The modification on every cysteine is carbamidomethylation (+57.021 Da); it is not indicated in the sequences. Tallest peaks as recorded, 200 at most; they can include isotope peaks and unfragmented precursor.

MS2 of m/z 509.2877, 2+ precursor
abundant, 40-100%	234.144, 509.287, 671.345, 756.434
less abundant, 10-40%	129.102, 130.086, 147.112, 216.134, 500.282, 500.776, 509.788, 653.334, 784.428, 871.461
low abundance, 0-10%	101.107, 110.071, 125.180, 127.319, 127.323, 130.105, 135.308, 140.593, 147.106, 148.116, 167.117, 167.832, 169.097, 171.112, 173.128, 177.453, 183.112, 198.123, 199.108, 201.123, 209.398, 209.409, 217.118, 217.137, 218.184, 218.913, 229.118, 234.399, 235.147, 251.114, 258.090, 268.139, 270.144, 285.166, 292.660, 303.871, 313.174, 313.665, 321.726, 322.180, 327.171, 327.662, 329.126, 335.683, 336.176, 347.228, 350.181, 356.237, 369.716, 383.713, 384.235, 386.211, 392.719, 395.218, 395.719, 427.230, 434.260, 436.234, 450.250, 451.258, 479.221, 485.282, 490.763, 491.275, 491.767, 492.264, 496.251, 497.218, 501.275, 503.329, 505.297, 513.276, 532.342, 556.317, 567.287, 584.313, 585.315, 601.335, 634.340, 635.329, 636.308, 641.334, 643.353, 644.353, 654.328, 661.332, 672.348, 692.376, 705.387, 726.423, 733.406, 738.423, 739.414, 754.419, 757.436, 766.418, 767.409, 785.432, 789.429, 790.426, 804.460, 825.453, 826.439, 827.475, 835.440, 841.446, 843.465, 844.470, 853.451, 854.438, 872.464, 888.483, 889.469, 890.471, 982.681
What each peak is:
| m/z | ion |
|---|---|
| 101.107 | Imm-K |
| 129.102 | y1-H2O |
| 130.086 | y1-NH3 |
| 130.105 | y1-H2O M+1 |
| 147.112 | y1 |
| 148.116 | y1 M+1 |
| 173.128 | internal-SI-CO |
| 183.112 | internal-SI-H2O |
| 201.123 | internal-SI |
| 216.134 | y2-H2O |
| 217.118 | y2-NH3 |
| 217.137 | y2-H2O M+1 |
| 229.118 | internal-VE |
| 234.144 | y2 |
| 235.147 | y2 M+1 |
| 268.139 | b2-NH3 |
| 285.166 | b2 |
| 292.660 | b5++ |
| 327.171 | b6-H2O++ |
| 327.662 | b6-NH3++ |
| 336.176 | b6++ |
| 347.228 | y3 |
| 356.237 | a3 |
| 383.713 | b7-H2O++ |
| 384.235 | b3 |
| 392.719 | b7++ |
| 427.230 | b8-H2O++ |
| 434.260 | y4 |
| 436.234 | b8++ |
| 485.282 | a4 |
| 496.251 | b4-NH3 |
| 500.282 | parent-H2O++ |
| 500.776 | parent-NH3++ |
| 501.275 | parent-NH3++ M+1 |
| 505.297 | y5 |
| 509.287 | parent++ |
| 509.788 | parent++ M+1 |
| 513.276 | b4 |
| 556.317 | a5 |
| 567.287 | b5-NH3 |
| 584.313 | b5 |
| 585.315 | b5 M+1 |
| 634.340 | y6 |
| 643.353 | a6 |
| 644.353 | a6 M+1 |
| 653.334 | b6-H2O |
| 671.345 | b6 |
| 672.348 | b6 M+1 |
| 733.406 | y7 |
| 756.434 | a7 |
| 757.436 | a7 M+1 |
| 766.418 | b7-H2O |
| 767.409 | b7-NH3 |
| 784.428 | b7 |
| 785.432 | b7 M+1 |
| 843.465 | a8 |
| 844.470 | a8 M+1 |
| 853.451 | b8-H2O |
| 854.438 | b8-NH3 |
| 871.461 | b8 |
| 872.464 | b8 M+1 |
Candidate sequences:
1. QRVEASISK	0.99
Formula: C42H76N14O15
Calculated monoisotopic mass: 1016.5615 Da
Mass error: -0.6 ppm
Intensity explained: 86%
Backbone bonds with an ion: 7 of 8
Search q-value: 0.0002
Observed mass: 1016.561 Da

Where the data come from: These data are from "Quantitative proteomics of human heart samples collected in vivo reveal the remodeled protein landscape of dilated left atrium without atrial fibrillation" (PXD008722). The specimen is from Homo sapiens. The sample: material: right atrium biopsy; clinical group: mitral valve regurgitation; fraction: 3. Proteins were subjected to digestion with trypsin. Which instrument and fragmentation? Q Exactive and HCD.